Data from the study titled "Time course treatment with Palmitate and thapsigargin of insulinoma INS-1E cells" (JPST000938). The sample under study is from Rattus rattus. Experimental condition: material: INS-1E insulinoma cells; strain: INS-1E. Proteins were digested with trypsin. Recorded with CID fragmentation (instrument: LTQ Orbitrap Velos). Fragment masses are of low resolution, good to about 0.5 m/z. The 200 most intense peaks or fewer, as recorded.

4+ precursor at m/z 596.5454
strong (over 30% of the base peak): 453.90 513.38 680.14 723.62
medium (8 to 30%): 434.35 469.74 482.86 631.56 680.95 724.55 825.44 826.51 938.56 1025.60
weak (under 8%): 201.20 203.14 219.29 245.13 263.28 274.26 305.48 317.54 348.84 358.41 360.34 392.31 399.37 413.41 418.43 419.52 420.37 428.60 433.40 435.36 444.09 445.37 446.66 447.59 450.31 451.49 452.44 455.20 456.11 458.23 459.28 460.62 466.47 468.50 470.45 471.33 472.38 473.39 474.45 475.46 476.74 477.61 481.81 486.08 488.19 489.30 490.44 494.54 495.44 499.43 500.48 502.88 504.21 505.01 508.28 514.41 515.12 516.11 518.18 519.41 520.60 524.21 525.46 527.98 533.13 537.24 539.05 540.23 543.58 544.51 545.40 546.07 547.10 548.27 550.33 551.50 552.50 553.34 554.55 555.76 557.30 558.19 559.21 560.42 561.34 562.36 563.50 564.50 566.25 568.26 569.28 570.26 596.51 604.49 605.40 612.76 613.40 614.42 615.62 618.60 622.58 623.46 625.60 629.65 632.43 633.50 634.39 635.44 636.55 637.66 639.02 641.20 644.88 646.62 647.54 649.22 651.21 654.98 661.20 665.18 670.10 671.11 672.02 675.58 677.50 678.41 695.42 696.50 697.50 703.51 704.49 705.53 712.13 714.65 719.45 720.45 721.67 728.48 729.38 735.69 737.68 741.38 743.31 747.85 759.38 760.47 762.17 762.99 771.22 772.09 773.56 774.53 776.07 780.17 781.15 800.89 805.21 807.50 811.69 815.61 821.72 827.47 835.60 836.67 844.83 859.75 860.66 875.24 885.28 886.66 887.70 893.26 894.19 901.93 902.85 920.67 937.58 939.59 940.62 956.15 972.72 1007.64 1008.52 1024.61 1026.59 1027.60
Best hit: [+304.2054]-EFDELSPSAQRDAC[+57.0215]LNAR
Match confidence: 99%
Modified residues: an iTRAQ 8-plex tag on the N-terminus and carbamidomethylation on C14
Molecular formula: C92[13C]7H159N30[15N]O35S
Theoretical neutral mass: 2382.1541 Da
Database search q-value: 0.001
Stretches of unproven order: F2-D3, S8-A9, Q10-R18
Fragment matches: 680.14 y12^2; 723.62 y13^2; 453.90 y12^3; 513.38 b6^2; 825.44 b4; 482.86 y13^3; 938.56 b5; 434.35 b1; 631.56 y11^2; 1025.60 b6; 469.74 b5^2; 826.51 b4 M+1; 780.17 y14^2; 696.50 b3; 939.59 b5 M+1; 1026.59 b6 M+1; 552.50 y9^2; 1007.64 b6-H2O; 835.60 y15-H2O^2; 697.50 b3 M+1; 435.36 b1 M+1; 1008.52 b6-H2O M+1